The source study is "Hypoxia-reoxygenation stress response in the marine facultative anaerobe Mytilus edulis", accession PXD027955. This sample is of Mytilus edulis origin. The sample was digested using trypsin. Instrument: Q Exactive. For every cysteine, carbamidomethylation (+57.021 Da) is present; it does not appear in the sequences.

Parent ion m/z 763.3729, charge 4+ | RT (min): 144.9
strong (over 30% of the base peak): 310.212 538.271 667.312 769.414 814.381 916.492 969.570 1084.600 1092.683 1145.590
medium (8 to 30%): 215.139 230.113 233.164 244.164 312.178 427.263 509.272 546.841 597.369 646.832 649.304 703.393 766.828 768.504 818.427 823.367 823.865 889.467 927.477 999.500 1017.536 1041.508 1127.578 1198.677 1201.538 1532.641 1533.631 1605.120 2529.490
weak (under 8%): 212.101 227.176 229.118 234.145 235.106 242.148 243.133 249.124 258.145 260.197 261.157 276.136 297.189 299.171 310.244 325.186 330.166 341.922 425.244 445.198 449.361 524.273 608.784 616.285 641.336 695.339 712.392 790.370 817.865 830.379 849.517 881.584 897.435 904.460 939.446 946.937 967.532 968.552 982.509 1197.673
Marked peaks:
312.178 y2+
538.271 y4+
667.312 y5+
814.381 y6+
927.477 y7+
1041.508 y8+
1201.538 y9+
1532.641 y12+
766.828 y12++
823.367 y13++
427.263 b4+
597.369 b6+
712.392 b7+
769.414 b8+
916.492 b9+
1017.536 b10+
509.272 b10++
1145.590 b11+
646.832 b12++
649.304 y5-H2O+
1127.578 b11-H2O+
212.101 internal-TQ-H2O
227.176 internal-LL
229.118 internal-ID
230.113 internal-TQ
233.164 internal-FL-CO
242.148 internal-QL
249.124 internal-FT
261.157 internal-FL
276.136 internal-QF
299.171 internal-GQL
823.865 y13++ iso1
1533.631 y12+ iso1
Candidates, best first:
- KGQLGIDGFTQFLLSDECNLFEPEHR - confident
Modifications: only the fixed ones
Calculated monoisotopic mass: 3049.4604 Da
Mass error: +0.7 ppm
Explained intensity: 59%
Cleavages seen: 17 of 25
Neutral mass: 3049.462 Da
Residues whose order the peaks leave open: K1-L4, G5-I6, S15-E17, P23-E24, H25-R26